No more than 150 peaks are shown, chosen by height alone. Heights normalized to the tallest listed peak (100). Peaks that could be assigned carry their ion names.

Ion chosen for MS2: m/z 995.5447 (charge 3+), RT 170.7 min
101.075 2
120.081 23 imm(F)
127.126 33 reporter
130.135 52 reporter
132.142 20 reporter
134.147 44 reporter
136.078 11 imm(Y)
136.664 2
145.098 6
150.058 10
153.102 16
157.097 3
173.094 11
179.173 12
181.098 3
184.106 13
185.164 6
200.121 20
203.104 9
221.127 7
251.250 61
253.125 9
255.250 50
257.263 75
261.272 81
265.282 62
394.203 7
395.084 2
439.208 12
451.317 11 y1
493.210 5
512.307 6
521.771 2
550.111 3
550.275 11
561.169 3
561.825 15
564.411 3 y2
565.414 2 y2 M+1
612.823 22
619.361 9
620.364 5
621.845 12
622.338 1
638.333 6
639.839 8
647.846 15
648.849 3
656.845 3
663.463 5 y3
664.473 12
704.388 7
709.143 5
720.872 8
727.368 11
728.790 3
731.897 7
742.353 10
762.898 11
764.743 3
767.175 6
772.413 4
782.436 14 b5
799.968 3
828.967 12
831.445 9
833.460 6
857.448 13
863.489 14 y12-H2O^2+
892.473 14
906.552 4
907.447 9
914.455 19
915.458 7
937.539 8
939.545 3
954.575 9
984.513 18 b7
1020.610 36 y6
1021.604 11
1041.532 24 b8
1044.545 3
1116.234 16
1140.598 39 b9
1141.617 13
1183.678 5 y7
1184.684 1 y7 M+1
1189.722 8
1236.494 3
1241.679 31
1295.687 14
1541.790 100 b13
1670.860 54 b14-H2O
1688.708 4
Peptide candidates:
1. (+304.21)-FVSGSMAGVTAQTFIYPMEVLK(+304.21) (90%)
Mods: a TMTpro tag on the N-terminus and a TMTpro tag on K22; Molecular formula: C125[13C]14H220N26[15N]4O37S2; Mass error: +2.5 ppm; Matched intensity: 36%; Cleavages seen: 10 of 21; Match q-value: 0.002; Neutral mass: 2983.612 Da; Residues whose order the peaks leave open: F1-S5, M6-A7, T10-T13, F14-I15, P17-E19

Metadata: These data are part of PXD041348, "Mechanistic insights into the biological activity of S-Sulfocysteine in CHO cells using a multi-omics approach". The sample under study is from Cricetulus griseus. Recorded for this sample: run type: fraction series; strain: CHO-K1 GS; material: cells; extract: tryptic peptides, high pH reversed-phase fraction; fraction: fraction 1. Cleaved with trypsin. Spectrometer: timsTOF Pro.